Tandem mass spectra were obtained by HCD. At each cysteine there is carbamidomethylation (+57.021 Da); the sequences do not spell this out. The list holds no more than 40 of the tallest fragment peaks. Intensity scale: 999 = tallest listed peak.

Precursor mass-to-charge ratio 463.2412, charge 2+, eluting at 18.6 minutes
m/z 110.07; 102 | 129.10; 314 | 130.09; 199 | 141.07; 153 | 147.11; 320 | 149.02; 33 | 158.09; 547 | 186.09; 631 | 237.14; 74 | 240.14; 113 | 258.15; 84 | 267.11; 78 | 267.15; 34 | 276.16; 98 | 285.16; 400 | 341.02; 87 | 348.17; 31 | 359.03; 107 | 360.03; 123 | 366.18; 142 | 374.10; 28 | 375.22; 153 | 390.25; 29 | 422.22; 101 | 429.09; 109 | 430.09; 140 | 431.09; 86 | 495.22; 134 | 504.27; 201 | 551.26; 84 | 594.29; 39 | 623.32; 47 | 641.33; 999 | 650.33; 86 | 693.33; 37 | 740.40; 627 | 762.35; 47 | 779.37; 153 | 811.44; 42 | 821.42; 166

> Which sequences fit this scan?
{"NAVHEVEK": "very strong, 99%"}

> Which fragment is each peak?
110.07 = Imm-H | 129.10 = y1-H2O+ | 130.09 = y1-NH3+ | 147.11 = y1+ | 158.09 = a2+ | 186.09 = b2+ | 237.14 = int. VH | 258.15 = y2-H2O+ | 267.11 = int. HE | 267.15 = b3-H2O+ | 276.16 = y2+ | 285.16 = b3+ | 348.17 = int. VHE-H2O | 366.18 = int. VHE | 375.22 = y3+ | 422.22 = b4+ | 495.22 = int. HEVE | 504.27 = y4+ | 551.26 = b5+ | 623.32 = y5-H2O+ | 641.33 = y5+ | 650.33 = b6+ | 740.40 = y6+ | 762.35 = b7-NH3+ | 779.37 = b7+ | 811.44 = y7+

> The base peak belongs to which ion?
The peak at m/z 641.33 belongs to y5+, i.e. the last 5 residues (HEVEK), charge 1+.

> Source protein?
ATP-dependent (S)-NAD(P)H-hydrate dehydratase (NAXD, Q8IW45), residues 133 to 140.